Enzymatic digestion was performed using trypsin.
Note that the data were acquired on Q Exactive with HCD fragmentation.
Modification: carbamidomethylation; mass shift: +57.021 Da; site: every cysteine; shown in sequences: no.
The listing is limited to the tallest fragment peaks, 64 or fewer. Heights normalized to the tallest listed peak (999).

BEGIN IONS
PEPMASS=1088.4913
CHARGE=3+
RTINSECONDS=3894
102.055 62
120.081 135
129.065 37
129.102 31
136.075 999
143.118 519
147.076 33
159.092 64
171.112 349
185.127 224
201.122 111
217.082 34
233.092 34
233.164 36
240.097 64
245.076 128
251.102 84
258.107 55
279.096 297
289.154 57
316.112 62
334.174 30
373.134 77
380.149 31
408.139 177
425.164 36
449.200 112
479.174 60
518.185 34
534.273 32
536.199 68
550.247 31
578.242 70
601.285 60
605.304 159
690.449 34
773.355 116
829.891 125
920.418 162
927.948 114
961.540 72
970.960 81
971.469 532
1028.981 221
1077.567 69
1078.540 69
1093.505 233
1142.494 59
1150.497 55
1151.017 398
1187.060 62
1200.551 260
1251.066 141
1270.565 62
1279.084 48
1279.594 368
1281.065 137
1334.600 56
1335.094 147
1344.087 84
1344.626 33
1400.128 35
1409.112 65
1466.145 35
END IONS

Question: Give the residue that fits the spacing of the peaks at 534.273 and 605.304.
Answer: Gap of 71.031 observed, consistent with residue mass 71.037 for alanine (A).

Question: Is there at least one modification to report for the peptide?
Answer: Yes, report a heavy SILAC label on R20 and a heavy SILAC label on R27.

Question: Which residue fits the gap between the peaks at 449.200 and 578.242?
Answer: The match is glutamate (E): gap 129.042, residue mass 129.043.

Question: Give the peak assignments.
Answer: {"136.075": "imm Y", "971.469": "y15++", "143.118": "a2", "1151.017": "y18++", "1279.594": "y21++", "171.112": "b2", "279.096": "internal YD", "1200.551": "y19++", "1093.505": "y17++", "185.127": "y1", "1028.981": "y16++", "408.139": "internal YDE", "920.418": "y6", "605.304": "y4", "1335.094": "y22-NH3++", "1251.066": "y20++", "245.076": "internal DE", "829.891": "y12++", "773.355": "y11++", "927.948": "y14++", "449.200": "b4", "201.122": "internal TV", "251.102": "internal YD-CO", "373.134": "internal DEQ", "578.242": "b5", "536.199": "internal YDEQ", "240.097": "internal EQ-H2O", "159.092": "imm W", "102.055": "imm E", "1270.565": "y21-H2O++", "601.285": "y8++", "1142.494": "y18-NH3++", "1334.600": "y22-H2O++", "258.107": "internal EQ", "217.082": "internal DE-CO", "534.273": "y3", "550.247": "a5", "334.174": "b3"}

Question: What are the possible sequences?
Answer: AVYDEQGTVDEDSPVLTQDR[Label:13C(6)15N(4)]DWEAYWR[Label:13C(6)15N(4)]
Chance of being right: 0.99